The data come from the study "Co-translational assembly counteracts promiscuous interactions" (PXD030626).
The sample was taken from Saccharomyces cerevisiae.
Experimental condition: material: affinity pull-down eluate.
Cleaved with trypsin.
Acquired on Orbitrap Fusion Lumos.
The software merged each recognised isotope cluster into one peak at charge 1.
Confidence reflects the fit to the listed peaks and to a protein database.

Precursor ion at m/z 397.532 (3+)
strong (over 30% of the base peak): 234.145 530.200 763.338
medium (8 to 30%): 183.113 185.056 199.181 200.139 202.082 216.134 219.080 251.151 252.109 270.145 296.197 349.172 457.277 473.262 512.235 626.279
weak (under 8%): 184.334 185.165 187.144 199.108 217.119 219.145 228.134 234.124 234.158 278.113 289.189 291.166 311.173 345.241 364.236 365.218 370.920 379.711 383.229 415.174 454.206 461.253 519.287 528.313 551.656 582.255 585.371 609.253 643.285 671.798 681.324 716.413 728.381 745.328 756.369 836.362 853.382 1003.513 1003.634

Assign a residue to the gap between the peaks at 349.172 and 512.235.
That is a gap of 163.063, so it matches tyrosine (Y) (residue mass 163.063).

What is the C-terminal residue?
The residue is lysine (K).

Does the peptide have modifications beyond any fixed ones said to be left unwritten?
No reportable modification.

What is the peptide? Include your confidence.
SNLIHNYDSK
Confidence: 0.99
Runners-up: none

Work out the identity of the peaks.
[(185.056, "b2-NH3"), (200.139, "int NL-CO"), (202.082, "b2"), (216.134, "y2-H2O"), (217.119, "y2-NH3"), (228.134, "int NL"), (234.145, "y2"), (251.151, "int IH"), (252.109, "int HN"), (278.113, "int NY"), (349.172, "y3"), (364.236, "int LIH"), (415.174, "int HNY"), (512.235, "y4"), (530.200, "int HNYD"), (609.253, "y5-NH3"), (626.279, "y5"), (745.328, "y6-H2O"), (763.338, "y6")]

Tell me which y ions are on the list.
y2, y3, y4, y5 and y6.

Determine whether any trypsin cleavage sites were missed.
None.